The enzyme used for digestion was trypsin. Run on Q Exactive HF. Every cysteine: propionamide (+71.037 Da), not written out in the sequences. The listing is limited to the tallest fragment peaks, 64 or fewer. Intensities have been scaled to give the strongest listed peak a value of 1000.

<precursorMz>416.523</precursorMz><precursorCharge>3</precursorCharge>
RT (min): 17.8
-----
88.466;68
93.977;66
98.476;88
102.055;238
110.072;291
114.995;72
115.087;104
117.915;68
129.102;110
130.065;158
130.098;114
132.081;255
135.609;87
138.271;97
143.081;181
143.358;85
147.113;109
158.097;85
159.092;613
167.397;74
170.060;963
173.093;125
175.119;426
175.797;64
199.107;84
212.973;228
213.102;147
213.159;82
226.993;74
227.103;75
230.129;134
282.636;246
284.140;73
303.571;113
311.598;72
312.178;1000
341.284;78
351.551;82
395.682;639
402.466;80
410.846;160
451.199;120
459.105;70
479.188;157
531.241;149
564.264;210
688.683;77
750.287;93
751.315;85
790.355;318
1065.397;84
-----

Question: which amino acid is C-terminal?
R (arginine).

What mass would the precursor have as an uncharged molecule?
Result 1246.547 Da; calc: (m/z − 1.00728) × 3.

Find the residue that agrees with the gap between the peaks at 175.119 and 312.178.
The spacing of 137.059 matches histidine (H), whose residue mass is 137.059.

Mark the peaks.
immonium E (102.06), immonium H (110.07), internal AA-CO (115.09), internal AA (143.08), immonium W (159.09), y1 (175.12), internal EP-CO (199.11), internal EP (227.10), a2 (230.13), y4++ (282.64), y2 (312.18), y6++ (395.68), precursor-NH3+++ (410.85), y7-H2O++ (451.20), internal PEHD (479.19), y9++ (531.24), y4 (564.26), y6 (790.36)

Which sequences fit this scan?
  WAAEPEHDHR (very strong, 99%)